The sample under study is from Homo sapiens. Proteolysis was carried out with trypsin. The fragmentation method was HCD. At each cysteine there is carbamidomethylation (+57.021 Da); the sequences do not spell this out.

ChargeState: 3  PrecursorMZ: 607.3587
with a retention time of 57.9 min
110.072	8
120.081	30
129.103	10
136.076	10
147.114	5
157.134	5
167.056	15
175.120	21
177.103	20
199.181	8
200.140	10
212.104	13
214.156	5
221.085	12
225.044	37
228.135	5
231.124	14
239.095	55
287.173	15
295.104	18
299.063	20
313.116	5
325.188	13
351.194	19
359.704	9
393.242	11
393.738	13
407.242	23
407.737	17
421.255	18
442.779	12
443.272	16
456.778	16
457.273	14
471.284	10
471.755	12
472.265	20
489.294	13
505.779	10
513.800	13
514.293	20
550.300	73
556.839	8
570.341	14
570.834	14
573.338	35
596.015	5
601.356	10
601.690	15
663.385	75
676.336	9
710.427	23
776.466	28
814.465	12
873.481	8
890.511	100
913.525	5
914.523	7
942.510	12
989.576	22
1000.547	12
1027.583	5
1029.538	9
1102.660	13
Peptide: QLKHPNLVNLLEVFR
Certainty: low, 50%
Also possible: QLKHPNLVNLIEVFR [low, 50%]
Interpreted peaks for the first candidate:
110.072	8 = imm H
120.081	30 = imm F
129.103	10 = ?
136.076	10 = ?
147.114	5 = ?
157.134	5 = ?
167.056	15 = ?
175.120	21 = y1
177.103	20 = ?
199.181	8 = ?
200.140	10 = NL-28 internal
212.104	13 = PN internal
214.156	5 = a2
221.085	12 = ?
225.044	37 = ?
228.135	5 = NL internal
231.124	14 = ?
239.095	55 = ?
287.173	15 = ?
295.104	18 = ?
299.063	20 = ?
313.116	5 = ?
325.188	13 = PNL internal
351.194	19 = b6-17^2+
359.704	9 = b6^2+
393.242	11 = ?
393.738	13 = ?
407.242	23 = b7-18^2+
407.737	17 = b7-17^2+
421.255	18 = y3
442.779	12 = ?
443.272	16 = ?
456.778	16 = b8-18^2+
457.273	14 = b8-17^2+
471.284	10 = ?
471.755	12 = ?
472.265	20 = ?
489.294	13 = b4-18
505.779	10 = ?
513.800	13 = b9-18^2+
514.293	20 = b9-17^2+
550.300	73 = y4
556.839	8 = ?
570.341	14 = b10-18^2+
570.834	14 = b10-17^2+
573.338	35 = ?
596.015	5 = ?
601.356	10 = precursor-18^3+
601.690	15 = precursor-17^3+
663.385	75 = y5
676.336	9 = ?
710.427	23 = ?
776.466	28 = y6
814.465	12 = b7-17
873.481	8 = y7-17
890.511	100 = y7
913.525	5 = b8-17
914.523	7 = ?
942.510	12 = ?
989.576	22 = y8
1000.547	12 = ?
1027.583	5 = b9-17
1029.538	9 = ?
1102.660	13 = y9